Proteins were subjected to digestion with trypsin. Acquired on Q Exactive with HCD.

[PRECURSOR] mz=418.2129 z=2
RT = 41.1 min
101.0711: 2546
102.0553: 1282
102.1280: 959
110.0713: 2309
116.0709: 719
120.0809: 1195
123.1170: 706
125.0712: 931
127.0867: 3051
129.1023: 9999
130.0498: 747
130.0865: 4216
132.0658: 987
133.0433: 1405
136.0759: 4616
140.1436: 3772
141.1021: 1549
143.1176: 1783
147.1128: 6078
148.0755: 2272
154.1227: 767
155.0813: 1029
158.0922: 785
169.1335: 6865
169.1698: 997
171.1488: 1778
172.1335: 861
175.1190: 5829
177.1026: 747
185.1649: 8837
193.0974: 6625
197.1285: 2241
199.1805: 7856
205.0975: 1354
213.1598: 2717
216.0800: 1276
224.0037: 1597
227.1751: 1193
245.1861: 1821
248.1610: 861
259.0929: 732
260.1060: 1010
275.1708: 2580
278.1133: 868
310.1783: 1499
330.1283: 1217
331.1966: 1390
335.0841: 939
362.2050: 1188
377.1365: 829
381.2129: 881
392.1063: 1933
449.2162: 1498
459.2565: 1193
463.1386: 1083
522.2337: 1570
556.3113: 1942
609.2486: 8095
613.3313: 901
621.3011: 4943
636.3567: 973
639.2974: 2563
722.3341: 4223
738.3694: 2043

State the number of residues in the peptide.
A total of 7 residues.

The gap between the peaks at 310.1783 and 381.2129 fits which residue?
Peak-to-peak difference 71.0346; matches alanine (A), residue mass 71.0371.

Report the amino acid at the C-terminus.
K (lysine).

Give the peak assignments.
y1 +K: 147.1128
y2 +Y: 310.1783
y3 +A: 381.2129
y5 +EE: 639.2974
y6 +V: 738.3694
b2 +PV: 197.1285
y1-H2O: 129.1023
y1-NH3: 130.0865
a2: 169.1335
internal-EEA: 330.1283
imm. E: 102.0553
imm. Y: 136.0759

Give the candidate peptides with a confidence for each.
PVEEAYK (98%)

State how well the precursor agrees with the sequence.
By calculation the m/z is 418.2134, which means an error of -1.3 ppm.

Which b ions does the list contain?
b2.